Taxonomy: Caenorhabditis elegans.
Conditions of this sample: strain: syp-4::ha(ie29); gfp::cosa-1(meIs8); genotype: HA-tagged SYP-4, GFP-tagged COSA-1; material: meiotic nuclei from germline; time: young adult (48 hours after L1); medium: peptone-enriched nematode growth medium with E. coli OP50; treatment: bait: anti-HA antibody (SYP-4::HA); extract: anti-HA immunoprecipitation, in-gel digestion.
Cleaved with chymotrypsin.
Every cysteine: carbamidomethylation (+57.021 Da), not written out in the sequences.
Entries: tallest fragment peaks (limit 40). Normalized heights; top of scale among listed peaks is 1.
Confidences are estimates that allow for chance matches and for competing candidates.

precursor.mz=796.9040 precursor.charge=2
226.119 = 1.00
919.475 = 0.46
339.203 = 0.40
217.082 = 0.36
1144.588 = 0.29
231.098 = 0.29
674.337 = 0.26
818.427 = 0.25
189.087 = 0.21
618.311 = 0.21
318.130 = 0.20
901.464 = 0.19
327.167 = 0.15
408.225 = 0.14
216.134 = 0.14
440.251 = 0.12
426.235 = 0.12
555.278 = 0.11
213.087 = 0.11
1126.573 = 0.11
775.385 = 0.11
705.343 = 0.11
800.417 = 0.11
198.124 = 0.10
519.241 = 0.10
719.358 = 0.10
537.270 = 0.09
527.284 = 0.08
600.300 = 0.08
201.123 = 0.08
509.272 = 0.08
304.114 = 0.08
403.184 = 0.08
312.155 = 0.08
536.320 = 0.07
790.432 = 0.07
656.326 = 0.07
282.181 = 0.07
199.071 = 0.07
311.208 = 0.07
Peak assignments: 189.087 internal SE-CO, 198.124 b2-H2O, 199.071 internal SE-H2O, 201.123 internal SI, 216.134 b2, 217.082 internal SE, 226.119 internal PQ, 231.098 y2-H2O, 304.114 internal SSE, 318.130 y3-H2O, 327.167 internal TPQ, 339.203 internal PQI, 403.184 internal SSEV, 426.235 internal PQIS, 440.251 internal ITPQ, 519.241 b5, 555.278 internal PQISE, 600.300 b6-H2O, 618.311 b6, 656.326 y6-H2O, 674.337 y6, 705.343 b7, 775.385 y7, 790.432 a8, 800.417 b8-H2O, 818.427 b8, 901.464 b9-H2O, 919.475 b9, 1126.573 b11-H2O, 1144.588 b11
What it could be:
1. SKSSEVSITPQISET (0.90)
Mods: none
Molecular formula: C66H113N17O28
Intensity explained: 87%
Cleavages seen: 7 of 14
Precursor neutral mass: 1591.793 Da